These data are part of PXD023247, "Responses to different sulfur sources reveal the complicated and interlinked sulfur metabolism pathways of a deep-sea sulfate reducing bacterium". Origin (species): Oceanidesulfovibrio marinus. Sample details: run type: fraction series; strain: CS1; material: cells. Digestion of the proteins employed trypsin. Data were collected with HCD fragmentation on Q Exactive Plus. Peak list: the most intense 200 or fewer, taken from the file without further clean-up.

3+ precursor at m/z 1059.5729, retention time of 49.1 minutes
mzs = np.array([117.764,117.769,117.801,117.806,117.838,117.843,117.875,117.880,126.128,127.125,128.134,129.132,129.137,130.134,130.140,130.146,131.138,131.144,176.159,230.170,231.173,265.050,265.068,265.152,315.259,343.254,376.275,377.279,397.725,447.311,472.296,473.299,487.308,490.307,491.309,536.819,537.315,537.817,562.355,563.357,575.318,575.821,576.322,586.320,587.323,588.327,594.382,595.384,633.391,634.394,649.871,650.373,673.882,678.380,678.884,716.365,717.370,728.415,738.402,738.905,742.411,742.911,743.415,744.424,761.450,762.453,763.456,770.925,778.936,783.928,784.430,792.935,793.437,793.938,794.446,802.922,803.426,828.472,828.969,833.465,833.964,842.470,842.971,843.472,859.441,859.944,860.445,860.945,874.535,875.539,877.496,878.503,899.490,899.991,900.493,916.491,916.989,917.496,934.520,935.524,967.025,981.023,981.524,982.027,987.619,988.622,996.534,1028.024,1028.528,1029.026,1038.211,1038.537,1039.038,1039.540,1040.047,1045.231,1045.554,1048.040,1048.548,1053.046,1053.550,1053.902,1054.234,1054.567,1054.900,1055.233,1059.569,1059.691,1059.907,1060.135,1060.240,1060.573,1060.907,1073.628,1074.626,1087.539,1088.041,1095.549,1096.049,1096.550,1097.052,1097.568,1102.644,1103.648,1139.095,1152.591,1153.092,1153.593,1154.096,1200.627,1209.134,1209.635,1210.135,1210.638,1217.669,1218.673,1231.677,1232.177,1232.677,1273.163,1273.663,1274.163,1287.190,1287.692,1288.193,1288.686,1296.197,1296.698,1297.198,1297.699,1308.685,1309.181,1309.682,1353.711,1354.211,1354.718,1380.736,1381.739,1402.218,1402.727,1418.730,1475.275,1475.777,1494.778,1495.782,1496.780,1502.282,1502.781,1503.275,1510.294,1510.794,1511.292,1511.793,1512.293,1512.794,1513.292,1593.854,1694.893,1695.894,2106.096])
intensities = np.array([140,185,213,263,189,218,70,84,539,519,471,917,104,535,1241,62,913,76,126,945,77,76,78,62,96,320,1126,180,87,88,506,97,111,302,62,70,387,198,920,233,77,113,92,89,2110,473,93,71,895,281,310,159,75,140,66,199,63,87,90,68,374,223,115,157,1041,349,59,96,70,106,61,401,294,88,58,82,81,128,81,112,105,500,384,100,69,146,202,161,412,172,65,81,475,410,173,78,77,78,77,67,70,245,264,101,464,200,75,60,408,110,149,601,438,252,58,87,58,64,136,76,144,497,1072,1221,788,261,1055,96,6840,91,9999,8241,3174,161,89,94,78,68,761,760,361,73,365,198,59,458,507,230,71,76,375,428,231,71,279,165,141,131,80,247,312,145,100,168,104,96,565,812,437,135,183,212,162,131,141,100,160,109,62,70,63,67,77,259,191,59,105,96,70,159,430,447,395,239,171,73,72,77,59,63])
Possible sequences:
1. (+229.16)-LENEK(+229.16)PQGQTVNYDDLIQAWK(+229.16): 90%
Modifications: a TMT 6/10/11-plex tag on the N-terminus, a TMT 6/10/11-plex tag on K5 and a TMT 6/10/11-plex tag on K21
Theoretical neutral mass: 3175.7122 Da
Precursor mass error: -4.8 ppm
Neutral mass: 3175.697 Da
Residues the ladder does not order: P6-Q9
Assigned peaks: reporter ion = 130.140 | prec-NH3+++ M+2 = 1054.567 | y1 = 376.275 | prec-NH3+++ M+1 = 1054.234 | y4 = 761.450 | whole tag = 230.170 | y2 = 562.355 | reporter ion = 129.132 | reporter ion = 131.138 | y3 = 633.391 | y18++ M+1 = 1296.698 | prec-NH3+++ M+3 = 1054.900 | y18++ = 1296.197 | reporter ion = 126.128 | reporter ion = 130.134 | reporter ion = 127.125 | b2 = 472.296 | prec-NH3+++ = 1053.902 | reporter ion = 128.134 | y6 = 987.619 | y18++ M+2 = 1297.198 | y5 = 874.535 | y7 = 1102.644 | y4 M+1 = 762.453 | b1 = 343.254 | y3 M+1 = 634.394 | y8 = 1217.669 | y10 = 1494.778 | y2 M+1 = 563.357 | y6 M+1 = 988.622 | y7 M+1 = 1103.648 | y10 M+1 = 1495.782 | y1 M+1 = 377.279 | y5 M+1 = 875.539 | y18-H2O++ M+1 = 1287.692 | y8 M+1 = 1218.673 | y9 = 1380.736 | y4-NH3 = 744.424 | y16++ M+1 = 1053.550 | y17++ = 1231.677 | y18++ M+3 = 1297.699 | y17++ M+1 = 1232.177 | b11-NH3++ = 833.465 | y9 M+1 = 1381.739 | b10-NH3++ = 783.928 | b11-NH3++ M+1 = 833.964 | reporter ion = 129.137 | y18-H2O++ M+2 = 1288.193 | y18-H2O++ = 1287.190 | b2 M+1 = 473.299 | a1 = 315.259 | y18-H2O++ M+3 = 1288.686 | y17++ M+2 = 1232.677 | y12 = 1694.893 | whole tag M+1 = 231.173 | reporter ion = 131.144 | y16++ = 1053.046 | y11 = 1593.854 | b5++ = 536.819 | b15++ = 1095.549 | reporter ion = 130.146 | b10-NH3++ M+1 = 784.430 | y4 M+2 = 763.456 | y12 M+1 = 1695.894 | y10 M+2 = 1496.780